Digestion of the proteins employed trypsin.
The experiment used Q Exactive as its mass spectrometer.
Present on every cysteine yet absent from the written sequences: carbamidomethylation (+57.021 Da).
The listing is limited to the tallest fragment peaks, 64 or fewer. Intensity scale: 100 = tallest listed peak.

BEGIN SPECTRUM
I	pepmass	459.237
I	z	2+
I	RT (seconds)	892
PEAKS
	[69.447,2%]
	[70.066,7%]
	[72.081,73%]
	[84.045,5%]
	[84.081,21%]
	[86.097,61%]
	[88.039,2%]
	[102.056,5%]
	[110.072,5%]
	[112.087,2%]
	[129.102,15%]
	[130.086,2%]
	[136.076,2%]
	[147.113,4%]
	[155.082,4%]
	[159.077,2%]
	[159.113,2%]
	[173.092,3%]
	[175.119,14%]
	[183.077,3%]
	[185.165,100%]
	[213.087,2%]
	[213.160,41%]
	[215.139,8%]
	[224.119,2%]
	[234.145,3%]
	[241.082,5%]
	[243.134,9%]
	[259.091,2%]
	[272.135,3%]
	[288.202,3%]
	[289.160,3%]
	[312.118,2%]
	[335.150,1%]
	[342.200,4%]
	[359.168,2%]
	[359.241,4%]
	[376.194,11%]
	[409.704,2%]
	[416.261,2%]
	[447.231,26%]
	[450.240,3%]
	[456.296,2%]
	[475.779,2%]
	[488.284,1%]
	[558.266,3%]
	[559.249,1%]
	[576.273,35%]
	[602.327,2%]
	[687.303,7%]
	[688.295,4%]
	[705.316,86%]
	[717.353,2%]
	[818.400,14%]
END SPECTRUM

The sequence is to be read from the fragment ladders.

The precursor ion at m/z 459.237 carries charge 2+, so its neutral mass is 916.459 Da.

y series from the C-terminal end, starting value H2O + H+ (19.018):
y1 175.119: +156.101 = R
y2 289.160: +114.041 = N
y3 376.194: +87.034 = S
y4 447.231: +71.037 = A
y5 576.273: +129.042 = E
y6 705.316: +129.043 = E
y7 818.400: +113.084 = L/I
MH+ exceeds the last y ion by 99.07, corresponding to V

b ions in order from the N-terminus, measured from a proton (1.007):
b2 213.160: +212.153 = maybe L/I + V; order not shown
b3 342.200: +129.040 = E

Sequence matched: VLEEASNR (theoretical mass 916.461 Da). The steps do not tell L from I, so the letters chosen there are not shown by the ladders.

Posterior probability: 99%
Ions assigned: 72.081 [Imm-V]; 84.045 [Imm-E-18]; 86.097 [Imm-L/I]; 102.056 [Imm-E]; 112.087 [Imm-R-17]; 159.077 [internal AS]; 175.119 [y1]; 185.165 [a2]; 213.160 [b2]; 215.139 [internal LE-28]; 224.119 [y4^2]; 241.082 [internal EE-18]; 243.134 [internal LE]; 259.091 [internal EE]; 272.135 [y2-17]; 289.160 [y2]; 342.200 [b3]; 359.168 [y3-17]; 376.194 [y3]; 409.704 [y7^2]; 447.231 [y4]; 558.266 [y5-18]; 559.249 [y5-17]; 576.273 [y5]; 687.303 [y6-18]; 688.295 [y6-17]; 705.316 [y6]; 818.400 [y7]